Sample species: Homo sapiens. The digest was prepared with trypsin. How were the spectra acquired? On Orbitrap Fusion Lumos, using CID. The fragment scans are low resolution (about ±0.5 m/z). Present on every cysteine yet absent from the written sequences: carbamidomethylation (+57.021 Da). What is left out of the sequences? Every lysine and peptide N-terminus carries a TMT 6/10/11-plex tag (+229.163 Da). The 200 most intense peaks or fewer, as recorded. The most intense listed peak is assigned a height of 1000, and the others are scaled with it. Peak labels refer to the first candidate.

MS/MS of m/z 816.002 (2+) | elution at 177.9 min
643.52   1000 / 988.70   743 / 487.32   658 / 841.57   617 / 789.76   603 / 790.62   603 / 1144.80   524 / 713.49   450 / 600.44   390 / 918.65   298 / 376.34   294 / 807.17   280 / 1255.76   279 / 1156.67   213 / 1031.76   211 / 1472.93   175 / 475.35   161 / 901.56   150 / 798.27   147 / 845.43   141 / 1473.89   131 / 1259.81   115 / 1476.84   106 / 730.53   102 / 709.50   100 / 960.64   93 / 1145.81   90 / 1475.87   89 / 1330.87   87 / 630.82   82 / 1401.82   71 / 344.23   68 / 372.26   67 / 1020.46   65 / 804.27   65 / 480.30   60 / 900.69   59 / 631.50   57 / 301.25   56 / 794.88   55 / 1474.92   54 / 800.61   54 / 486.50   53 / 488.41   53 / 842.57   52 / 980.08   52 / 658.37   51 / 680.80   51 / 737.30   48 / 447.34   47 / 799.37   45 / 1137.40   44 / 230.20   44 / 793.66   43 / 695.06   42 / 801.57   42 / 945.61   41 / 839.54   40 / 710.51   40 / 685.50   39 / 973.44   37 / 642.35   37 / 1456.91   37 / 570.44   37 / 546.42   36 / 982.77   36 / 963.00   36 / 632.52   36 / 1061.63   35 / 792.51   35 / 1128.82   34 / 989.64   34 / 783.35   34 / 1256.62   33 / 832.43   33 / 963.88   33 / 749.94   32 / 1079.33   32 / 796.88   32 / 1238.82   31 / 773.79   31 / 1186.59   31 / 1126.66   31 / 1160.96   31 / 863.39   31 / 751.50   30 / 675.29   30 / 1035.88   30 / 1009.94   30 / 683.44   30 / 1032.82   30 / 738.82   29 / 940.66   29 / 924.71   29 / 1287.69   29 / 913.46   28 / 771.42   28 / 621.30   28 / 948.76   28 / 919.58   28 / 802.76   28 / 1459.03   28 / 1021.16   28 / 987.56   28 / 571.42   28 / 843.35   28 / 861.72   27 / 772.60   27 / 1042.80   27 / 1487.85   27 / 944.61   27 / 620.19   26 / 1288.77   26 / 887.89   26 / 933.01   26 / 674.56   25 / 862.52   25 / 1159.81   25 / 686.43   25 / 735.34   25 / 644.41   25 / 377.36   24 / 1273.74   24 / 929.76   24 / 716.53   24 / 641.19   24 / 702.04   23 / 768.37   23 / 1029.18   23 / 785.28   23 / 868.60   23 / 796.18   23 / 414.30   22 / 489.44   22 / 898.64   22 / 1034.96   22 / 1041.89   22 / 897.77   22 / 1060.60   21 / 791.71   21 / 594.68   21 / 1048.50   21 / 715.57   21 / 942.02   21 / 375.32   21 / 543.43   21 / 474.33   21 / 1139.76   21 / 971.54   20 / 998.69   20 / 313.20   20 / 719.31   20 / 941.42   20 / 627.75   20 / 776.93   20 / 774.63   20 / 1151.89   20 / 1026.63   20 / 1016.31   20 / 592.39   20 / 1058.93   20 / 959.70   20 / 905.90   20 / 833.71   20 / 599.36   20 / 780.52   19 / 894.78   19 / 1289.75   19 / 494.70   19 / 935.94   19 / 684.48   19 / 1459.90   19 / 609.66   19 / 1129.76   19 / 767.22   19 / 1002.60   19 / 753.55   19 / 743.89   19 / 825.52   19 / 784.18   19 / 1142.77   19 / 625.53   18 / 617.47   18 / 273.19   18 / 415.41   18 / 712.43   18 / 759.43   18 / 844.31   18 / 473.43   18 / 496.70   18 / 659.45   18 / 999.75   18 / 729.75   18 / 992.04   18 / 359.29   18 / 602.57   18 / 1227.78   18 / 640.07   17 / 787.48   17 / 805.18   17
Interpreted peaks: 376.34 y_1, 475.35 y_2, 546.42 y_3, 643.52 y_4, 918.65 y_6, 1031.76 y_7, 1144.80 y_8, 1259.81 y_9, 630.82 y_9++, 1330.87 y_10, 301.25 b_1, 372.26 b_2, 487.32 b_3, 600.44 b_4, 713.49 b_5, 841.57 b_6, 988.70 b_7, 1156.67 b_9, 1255.76 b_10, 901.56 y_6-NH3, 960.64 a_7, 807.17 precursor-H2O++, 377.36 y_1 13C, 488.41 b_3 13C, 644.41 y_4 13C, 842.57 b_6 13C, 919.58 y_6 13C, 989.64 b_7 13C, 1032.82 y_7 13C, 1145.81 y_8 13C, 1256.62 b_10 13C
Match: AADLLQFPAVK (99%)
PTMs: only the fixed ones
Chemical formula: C71[13C]8H129N15[15N]2O19
Calculated mass: 1629.9860 Da
Intensity explained: 52%
From protein: Kelch-like protein 21 (KLHL21, Q9UJP4)
Residues: 112-122
Protein's organism: Homo sapiens
Order not fixed by the main ion series: none